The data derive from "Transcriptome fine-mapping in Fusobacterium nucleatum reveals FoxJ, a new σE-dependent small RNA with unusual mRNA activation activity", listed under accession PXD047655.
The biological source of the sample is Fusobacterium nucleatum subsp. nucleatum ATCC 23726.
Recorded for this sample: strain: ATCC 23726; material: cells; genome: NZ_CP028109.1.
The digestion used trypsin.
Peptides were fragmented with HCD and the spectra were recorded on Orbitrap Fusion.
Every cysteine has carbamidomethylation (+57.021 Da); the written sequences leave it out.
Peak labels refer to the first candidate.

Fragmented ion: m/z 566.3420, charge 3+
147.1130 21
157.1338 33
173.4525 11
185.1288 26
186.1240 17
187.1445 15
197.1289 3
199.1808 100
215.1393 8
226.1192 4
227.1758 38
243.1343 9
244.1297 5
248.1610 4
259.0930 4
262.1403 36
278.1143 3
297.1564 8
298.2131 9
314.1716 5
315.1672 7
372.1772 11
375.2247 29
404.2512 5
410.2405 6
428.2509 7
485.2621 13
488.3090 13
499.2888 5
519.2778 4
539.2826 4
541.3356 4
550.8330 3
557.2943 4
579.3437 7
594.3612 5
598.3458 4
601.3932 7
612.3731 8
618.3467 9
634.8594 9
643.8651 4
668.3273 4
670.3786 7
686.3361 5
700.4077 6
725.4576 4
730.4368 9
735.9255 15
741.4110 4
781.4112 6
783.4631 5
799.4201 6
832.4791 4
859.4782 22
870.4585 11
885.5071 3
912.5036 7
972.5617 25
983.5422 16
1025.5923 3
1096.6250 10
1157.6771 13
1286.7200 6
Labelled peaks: 147.11 y1+ +K | 262.14 y2+ +D | 375.22 y3+ +L | 488.31 y4+ +I | 601.39 y5+ +I | 730.44 y6+ +E | 859.48 y7+ +E | 972.56 y8+ +I | 550.83 y9++ +K | 1157.68 y10+ +G | 579.34 y10++ | 1286.72 y11+ +E | 643.87 y11++ | 700.41 y12++ +L | 735.93 y13++ +A | 227.18 b2+ +LI | 298.21 b3+ +A | 725.46 b7+ | 1096.63 b10+ +IEE | 244.13 y2-H2O+ | 634.86 y11-H2O++ | 783.46 y14-H2O++ | 199.18 a2+ | 157.13 internal-IA-CO | 185.13 internal-IA | 186.12 internal-GK | 215.14 internal-LE-CO | 243.13 internal-LE | 259.09 internal-EE | 297.16 internal-EGK-H2O | 314.17 internal-ALE | 315.17 internal-EGK | 372.18 internal-IEE | 428.25 internal-LEGK | 485.26 internal-IEEI
Candidate: LIALEGKIEEIILDK, 99%
PTMs: none; Protein: POTRA domain protein, ShlB-type (tpsB2, D5RCX9); Observed mass: 1696.004 Da